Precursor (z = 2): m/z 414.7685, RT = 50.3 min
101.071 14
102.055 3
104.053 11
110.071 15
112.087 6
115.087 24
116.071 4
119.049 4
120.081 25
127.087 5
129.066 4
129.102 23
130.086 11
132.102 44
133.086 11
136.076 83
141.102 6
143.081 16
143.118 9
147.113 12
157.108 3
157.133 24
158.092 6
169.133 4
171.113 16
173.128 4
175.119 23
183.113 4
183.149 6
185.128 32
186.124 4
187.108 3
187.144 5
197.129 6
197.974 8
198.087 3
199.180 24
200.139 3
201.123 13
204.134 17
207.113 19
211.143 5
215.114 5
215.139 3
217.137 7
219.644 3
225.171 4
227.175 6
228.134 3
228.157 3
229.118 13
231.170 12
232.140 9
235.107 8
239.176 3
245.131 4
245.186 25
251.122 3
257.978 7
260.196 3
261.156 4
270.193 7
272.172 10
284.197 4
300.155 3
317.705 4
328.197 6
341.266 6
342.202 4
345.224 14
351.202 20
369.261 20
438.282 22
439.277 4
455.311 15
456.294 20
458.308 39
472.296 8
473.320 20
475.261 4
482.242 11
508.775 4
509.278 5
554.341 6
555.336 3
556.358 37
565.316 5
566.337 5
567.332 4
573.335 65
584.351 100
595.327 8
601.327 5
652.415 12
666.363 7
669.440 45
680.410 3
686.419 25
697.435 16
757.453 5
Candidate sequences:
1. RIVSQLI - uncertain, 45%
2. RIVSQLL - uncertain, 45%
These differ only by I and L, which have the same mass.
Neutral mass: 827.522 Da
Ion assignments (first sequence): 101.07: Imm-Q, 112.09: Imm-R-NH3, 132.10: y1, 219.64: b4-H2O++, 227.18: y2-H2O, 245.19: y2, 270.19: b2, 341.27: a3, 369.26: b3, 438.28: b4-H2O, 456.29: b4, 556.36: a5, 566.34: b5-H2O, 584.35: b5, 669.44: a6, 680.41: b6-NH3, 697.44: b6

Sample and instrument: Taxonomy: Drosophila melanogaster. The proteins had been digested by trypsin. The instrument was Q Exactive, and the fragmentation method was HCD.